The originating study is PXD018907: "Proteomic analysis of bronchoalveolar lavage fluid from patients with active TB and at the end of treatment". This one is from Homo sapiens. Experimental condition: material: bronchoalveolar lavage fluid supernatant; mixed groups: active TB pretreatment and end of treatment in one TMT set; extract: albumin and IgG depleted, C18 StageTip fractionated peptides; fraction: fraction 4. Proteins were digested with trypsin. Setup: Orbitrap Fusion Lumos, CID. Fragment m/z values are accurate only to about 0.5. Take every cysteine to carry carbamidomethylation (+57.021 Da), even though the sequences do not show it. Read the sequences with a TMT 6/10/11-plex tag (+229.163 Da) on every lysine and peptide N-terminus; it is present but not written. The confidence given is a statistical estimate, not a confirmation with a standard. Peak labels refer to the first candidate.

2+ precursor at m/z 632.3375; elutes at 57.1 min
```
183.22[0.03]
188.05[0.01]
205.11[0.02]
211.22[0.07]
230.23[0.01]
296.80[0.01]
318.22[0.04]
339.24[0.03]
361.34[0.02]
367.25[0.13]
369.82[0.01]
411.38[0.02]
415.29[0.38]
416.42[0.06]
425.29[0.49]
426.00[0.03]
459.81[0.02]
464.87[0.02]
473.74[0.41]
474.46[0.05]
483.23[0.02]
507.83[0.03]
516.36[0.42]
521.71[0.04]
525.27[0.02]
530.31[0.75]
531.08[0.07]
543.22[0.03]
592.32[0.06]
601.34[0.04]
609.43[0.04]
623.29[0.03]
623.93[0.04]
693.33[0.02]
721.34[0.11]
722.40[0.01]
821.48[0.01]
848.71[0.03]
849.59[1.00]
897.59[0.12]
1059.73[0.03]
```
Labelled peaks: 205.11 (y1), 318.22 (y2), 339.24 (a1), 367.25 (b1), 415.29 (y3), 416.42 (y3 iso1), 425.29 (b5++), 473.74 (b6++), 525.27 (y4-H2O), 530.31 (b7++), 543.22 (y4), 592.32 (b3), 623.29 (precursor-H2O++), 721.34 (b4), 722.40 (b4 iso1), 849.59 (b5), 897.59 (y7), 1059.73 (b7)
Match: HPQEQPLW, 99%
Modified residues: only the fixed ones | Chemical formula: C56[13C]4H87N14[15N]O15 | Theoretical neutral mass: 1262.6611 Da | Error: -0.5 ppm | Backbone bonds with an ion: 6 of 7 | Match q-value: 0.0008 | Precursor neutral mass: 1262.660 Da | Stretches of unproven order: P2-Q3